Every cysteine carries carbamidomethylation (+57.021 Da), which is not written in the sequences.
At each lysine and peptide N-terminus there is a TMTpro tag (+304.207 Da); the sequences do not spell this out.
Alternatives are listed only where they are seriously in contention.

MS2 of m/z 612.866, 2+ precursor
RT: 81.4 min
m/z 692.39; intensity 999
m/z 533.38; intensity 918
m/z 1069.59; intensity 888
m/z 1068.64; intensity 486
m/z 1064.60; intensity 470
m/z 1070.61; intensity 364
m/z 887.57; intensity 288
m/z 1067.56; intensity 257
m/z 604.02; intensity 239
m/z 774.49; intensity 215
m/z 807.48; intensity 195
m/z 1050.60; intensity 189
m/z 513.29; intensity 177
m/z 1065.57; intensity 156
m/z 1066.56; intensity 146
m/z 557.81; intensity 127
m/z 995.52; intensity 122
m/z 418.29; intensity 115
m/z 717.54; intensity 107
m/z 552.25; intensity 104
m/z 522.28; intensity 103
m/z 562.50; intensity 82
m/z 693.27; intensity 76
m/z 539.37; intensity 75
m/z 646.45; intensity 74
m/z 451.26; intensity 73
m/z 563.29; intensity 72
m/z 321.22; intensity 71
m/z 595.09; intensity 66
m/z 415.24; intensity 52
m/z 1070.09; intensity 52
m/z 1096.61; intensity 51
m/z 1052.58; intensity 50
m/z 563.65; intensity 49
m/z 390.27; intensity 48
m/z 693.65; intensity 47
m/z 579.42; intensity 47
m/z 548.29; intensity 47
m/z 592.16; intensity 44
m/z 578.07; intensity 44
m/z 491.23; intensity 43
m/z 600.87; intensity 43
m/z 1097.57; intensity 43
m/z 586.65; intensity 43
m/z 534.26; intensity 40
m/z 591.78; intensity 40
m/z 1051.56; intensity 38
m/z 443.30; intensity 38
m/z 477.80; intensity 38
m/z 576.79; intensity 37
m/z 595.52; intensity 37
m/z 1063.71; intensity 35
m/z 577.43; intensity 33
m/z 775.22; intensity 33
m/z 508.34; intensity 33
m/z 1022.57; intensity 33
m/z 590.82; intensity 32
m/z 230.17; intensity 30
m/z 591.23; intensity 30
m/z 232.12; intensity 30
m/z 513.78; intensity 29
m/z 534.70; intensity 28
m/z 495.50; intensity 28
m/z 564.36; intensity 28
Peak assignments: 451.26 -> y3 +LYR, 508.34 -> y4 +G, 579.42 -> y5 +A, 692.39 -> y6 +L, 807.48 -> y7 +D, 418.29 -> b1 +L, 533.38 -> b2 +D, 646.45 -> b3 +L, 717.54 -> b4 +A, 774.49 -> b5 +G, 887.57 -> b6 +L, 1050.60 -> b7 +Y, 321.22 -> y2-NH3, 491.23 -> y4-NH3, 390.27 -> a1, 604.02 -> precursor-H2O²⁺, 534.26 -> b2 13C, 693.27 -> y6 13C, 1051.56 -> b7 13C
Candidate: LDLAGLYR
Conf.: 0.99
Competing matches: -
Chemical formula: C50[13C]7H94N12[15N]2O15 | Calculated mass: 1223.7199 Da | Explained intensity: 44% | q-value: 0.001 | Species: Streptomyces formicae | Neutral mass: 1223.717 Da

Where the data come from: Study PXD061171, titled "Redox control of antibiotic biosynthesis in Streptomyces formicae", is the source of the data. The material is from Streptomyces formicae. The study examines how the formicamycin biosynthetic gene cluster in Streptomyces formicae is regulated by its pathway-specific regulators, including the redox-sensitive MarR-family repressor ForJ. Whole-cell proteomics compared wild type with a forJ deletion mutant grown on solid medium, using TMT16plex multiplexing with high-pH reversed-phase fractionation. Sample conditions: material: whole-cell biomass; medium: SFM agar; time: 5 days growth. Protein cleavage by trypsin. Acquisition: CID on Orbitrap Eclipse. Low-resolution MS/MS; allow 0.5 m/z on fragment masses.